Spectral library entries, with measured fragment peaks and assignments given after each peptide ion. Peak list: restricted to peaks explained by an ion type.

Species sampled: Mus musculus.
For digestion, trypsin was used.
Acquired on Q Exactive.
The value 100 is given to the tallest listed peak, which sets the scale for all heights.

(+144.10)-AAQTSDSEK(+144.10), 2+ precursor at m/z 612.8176
(102.055,6)[imm(E)] (145.108,37)[cleaved tag] (188.150,27)[a1+]
(216.146,41)[b1+] (287.183,32)[b2+] (291.214,100)[y1+]
(387.248,15)[a3+] (415.240,46)[b3+] (420.257,14)[y2+]
(498.280,12)[b4-H2O+] (507.289,73)[y3+] (603.813,14)[p-H2O++]
(604.307,15)[p-NH3++] (622.317,17)[y4+] (709.350,31)[y5+]
(718.349,30)[b6+] (810.397,41)[y6+] (1009.494,29)[y8+]
Certainty: very strong, 99%

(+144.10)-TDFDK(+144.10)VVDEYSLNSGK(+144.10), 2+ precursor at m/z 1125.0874
(136.076,9)[imm(Y)] (145.109,70)[cleaved tag] (218.161,13)[a1+]
(246.157,18)[b1+] (291.215,61)[y1+] (344.278,15)[internal K(+144.10)V-CO]
(348.236,68)[y2+] (361.185,48)[b2+] (372.272,9)[internal K(+144.10)V]
(417.259,8)[y3-H2O+] (435.268,91)[y3+] (480.256,12)[a3+]
(508.253,12)[b3+] (532.285,14)[y4-NH3+] (535.300,27)[internal FDK(+144.10)]
(549.311,68)[y4+] (586.367,29)[internal DK(+144.10)VV] (604.824,25)[b8++]
(605.272,7)[b4-H2O+] (623.279,84)[b4+] (634.370,14)[internal FDK(+144.10)V]
(650.326,8)[internal DFDK(+144.10)] (662.396,29)[y5+] (669.346,12)[b9++]
(749.431,34)[y6+] (750.877,6)[b10++] (813.953,11)[y12++]
(867.483,36)[a5+] (877.462,10)[b5-H2O+] (894.481,15)[y7-H2O+]
(895.476,100)[b5+] (912.486,23)[y7+] (966.553,26)[a6+]
(994.548,42)[b6+] (1023.524,8)[y8-H2O+] (1041.533,28)[y8+]
(1093.619,21)[b7+] (1156.557,17)[y9+] (1190.619,6)[b8-H2O+]
(1208.634,35)[b8+] (1255.628,17)[y10+] (1337.675,12)[b9+]
Certainty: very strong, 99%

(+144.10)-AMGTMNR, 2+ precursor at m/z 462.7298
(104.053,14)[imm(M)] (112.087,11)[imm(R-NH3)] (145.108,100)[cleaved tag]
(158.092,21)[y1-NH3+] (175.119,79)[y1+] (188.151,21)[a1+]
(216.146,27)[b1+] (272.107,8)[internal MGT-H2O] (272.135,24)[y2-NH3+]
(290.116,9)[internal MGT] (403.175,10)[y3-NH3+] (404.208,12)[b3+]
(420.203,33)[y3+] (487.246,32)[b4-H2O+] (505.256,19)[b4+]
(521.246,6)[y4+] (561.246,7)[y5-NH3+] (578.271,31)[y5+]
(692.286,8)[y6-NH3+] (709.312,64)[y6+]
Certainty: very strong, 99%

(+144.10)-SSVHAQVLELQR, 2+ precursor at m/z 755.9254
(110.071,70)[imm(H)] (145.108,100)[cleaved tag] (158.092,12)[y1-NH3+]
(175.119,62)[y1+] (232.140,45)[b1+] (286.151,13)[y2-NH3+]
(319.173,28)[b2+] (337.162,13)[internal HAQ] (390.249,32)[a3+]
(416.261,21)[y3+] (418.241,41)[b3+] (527.303,17)[a4+]
(555.301,19)[b4+] (885.515,19)[y7+] (956.550,49)[y8+]
(1093.610,41)[y9+]
Certainty: very strong, 99%